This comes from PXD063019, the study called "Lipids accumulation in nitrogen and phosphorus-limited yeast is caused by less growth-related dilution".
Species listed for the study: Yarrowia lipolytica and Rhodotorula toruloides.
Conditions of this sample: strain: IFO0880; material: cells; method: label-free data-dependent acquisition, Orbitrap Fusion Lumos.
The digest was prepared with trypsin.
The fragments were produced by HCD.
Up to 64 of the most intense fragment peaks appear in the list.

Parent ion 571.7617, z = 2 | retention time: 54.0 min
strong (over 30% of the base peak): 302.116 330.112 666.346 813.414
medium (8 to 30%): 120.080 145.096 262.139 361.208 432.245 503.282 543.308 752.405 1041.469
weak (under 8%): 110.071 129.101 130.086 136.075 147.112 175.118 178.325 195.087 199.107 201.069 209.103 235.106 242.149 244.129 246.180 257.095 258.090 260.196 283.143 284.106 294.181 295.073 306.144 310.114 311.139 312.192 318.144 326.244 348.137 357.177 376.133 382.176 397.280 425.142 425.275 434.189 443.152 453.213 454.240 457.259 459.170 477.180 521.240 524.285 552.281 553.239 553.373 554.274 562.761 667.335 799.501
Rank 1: TC(+125.05)FYAAVDK
Probability correct: 0.99
Alternatives: none close
Modified residues: N-ethylmaleimide on C2
Chemical formula: C52H75N11O16S
Bond coverage: 8 of 8
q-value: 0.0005
Precursor neutral mass: 1141.509 Da
Peak assignments: 120.08 (immonium F) | 129.10 (y1-H2O+) | 130.09 (y1-NH3+) | 136.08 (immonium Y) | 147.11 (y1+) | 235.11 (int. YA) | 242.15 (int. AAV) | 244.13 (y2-H2O+) | 262.14 (y2+) | 283.14 (int. FY-CO) | 302.12 (a2+) | 306.14 (int. YAA) | 311.14 (int. FY) | 330.11 (b2+) | 348.14 (int. C(+125.05)F-CO) | 357.18 (int. AAVD) | 361.21 (y3+) | 376.13 (int. C(+125.05)F) | 382.18 (int. FYA) | 432.25 (y4+) | 453.21 (int. FYAA) | 459.17 (b3-H2O+) | 477.18 (b3+) | 503.28 (y5+) | 521.24 (y8++) | 562.76 (prec-H2O++) | 666.35 (y6+) | 813.41 (y7+) | 1041.47 (y8+)